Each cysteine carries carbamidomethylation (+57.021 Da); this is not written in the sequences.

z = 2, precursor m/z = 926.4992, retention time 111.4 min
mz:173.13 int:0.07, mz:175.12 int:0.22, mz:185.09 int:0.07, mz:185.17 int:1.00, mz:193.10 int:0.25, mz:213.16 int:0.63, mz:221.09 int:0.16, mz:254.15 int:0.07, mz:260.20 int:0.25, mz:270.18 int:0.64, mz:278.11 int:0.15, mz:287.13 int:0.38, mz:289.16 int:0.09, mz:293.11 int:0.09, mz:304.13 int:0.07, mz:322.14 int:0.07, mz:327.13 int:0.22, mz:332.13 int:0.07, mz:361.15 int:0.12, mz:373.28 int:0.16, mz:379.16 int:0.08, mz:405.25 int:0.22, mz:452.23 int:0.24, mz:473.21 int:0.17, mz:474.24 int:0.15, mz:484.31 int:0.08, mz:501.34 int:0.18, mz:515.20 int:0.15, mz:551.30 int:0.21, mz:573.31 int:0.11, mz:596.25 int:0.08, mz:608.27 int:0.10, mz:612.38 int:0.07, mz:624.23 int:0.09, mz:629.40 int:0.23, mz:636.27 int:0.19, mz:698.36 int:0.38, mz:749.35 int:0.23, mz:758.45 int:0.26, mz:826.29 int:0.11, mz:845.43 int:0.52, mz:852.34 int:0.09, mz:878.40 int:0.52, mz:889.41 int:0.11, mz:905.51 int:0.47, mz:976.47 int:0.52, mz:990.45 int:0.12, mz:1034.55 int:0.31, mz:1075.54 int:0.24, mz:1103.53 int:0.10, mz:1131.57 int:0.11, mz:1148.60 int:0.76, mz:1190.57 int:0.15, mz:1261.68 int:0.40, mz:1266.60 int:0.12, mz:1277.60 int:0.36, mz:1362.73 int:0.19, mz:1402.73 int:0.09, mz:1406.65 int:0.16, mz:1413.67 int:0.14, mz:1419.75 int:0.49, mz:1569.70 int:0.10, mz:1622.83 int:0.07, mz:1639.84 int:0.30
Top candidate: VLGYGTLNEFEQQLLK, probability 99%
Mods: none
Chemical formula: C85H134N20O26
Calculated monoisotopic mass: 1850.9778 Da
Mass error: +3.3 ppm
Bond coverage: 13 of 15
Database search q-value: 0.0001
Precursor neutral mass: 1850.984 Da
Peak labels: y2 +LK = 260.20, y3 +L = 373.28, y4 +Q = 501.34, y5 +Q = 629.40, y6 +E = 758.45, y7 +F = 905.51, y8 +E = 1034.55, y9 +N = 1148.60, y10 +L = 1261.68, y11 +T = 1362.73, y12 +G = 1419.75, y14 +GY = 1639.84, b2 +VL = 213.16, b3 +G = 270.18, y4-NH3 = 484.31, y9-NH3 = 1131.57, y12-NH3 = 1402.73, b6-H2O = 573.31, a2 = 185.17, GY-CO internal = 193.10, GY internal = 221.09, GYG internal = 278.11, YGT-H2O internal = 304.13, YGT internal = 322.14, GYGT internal = 379.16

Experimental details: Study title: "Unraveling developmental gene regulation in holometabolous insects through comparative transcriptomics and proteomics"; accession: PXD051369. Taxon: Bombyx mori. Experimental condition: material: whole animal; time: egg, freshly laid (white); stage: egg. Digestion protease: trypsin. The fragmentation method was HCD, and the measurements were made on Orbitrap Exploris 480.